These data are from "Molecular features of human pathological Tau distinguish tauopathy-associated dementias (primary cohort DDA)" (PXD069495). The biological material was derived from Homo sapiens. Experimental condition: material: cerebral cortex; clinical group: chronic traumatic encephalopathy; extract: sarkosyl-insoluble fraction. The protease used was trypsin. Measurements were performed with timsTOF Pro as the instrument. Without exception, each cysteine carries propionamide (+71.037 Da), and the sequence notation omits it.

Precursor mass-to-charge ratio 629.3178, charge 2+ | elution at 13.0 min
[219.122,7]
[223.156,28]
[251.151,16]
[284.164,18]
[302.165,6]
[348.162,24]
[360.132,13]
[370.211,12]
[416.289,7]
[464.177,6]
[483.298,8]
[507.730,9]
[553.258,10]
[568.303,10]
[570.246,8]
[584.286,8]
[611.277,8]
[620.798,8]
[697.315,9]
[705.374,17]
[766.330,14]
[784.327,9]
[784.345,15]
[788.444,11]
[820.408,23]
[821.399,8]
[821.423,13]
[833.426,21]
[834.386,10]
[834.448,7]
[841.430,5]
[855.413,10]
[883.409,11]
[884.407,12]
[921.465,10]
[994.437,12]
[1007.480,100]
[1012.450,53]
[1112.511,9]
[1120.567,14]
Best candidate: HLCQGSSVEVK (confidence 99%)
PTMs: only the fixed ones
Calculated monoisotopic mass: 1256.6183 Da
Precursor error: +2.2 ppm
Protein match: Cullin-9 (CUL9, Q8IWT3)
Stretches of unproven order: G5-S6, V10-K11
What each peak is: y7 705.374, y8 833.426, y9 1007.480, y10 1120.567, b2 251.151, b4 553.258, b6 697.315, b7 784.345, b8 883.409, b9 1012.450, b7-18 766.330, b9-18 994.437, a2 223.156, a8 855.413, p-17^2+ 620.798, CQG internal 360.132, b8 13C 884.407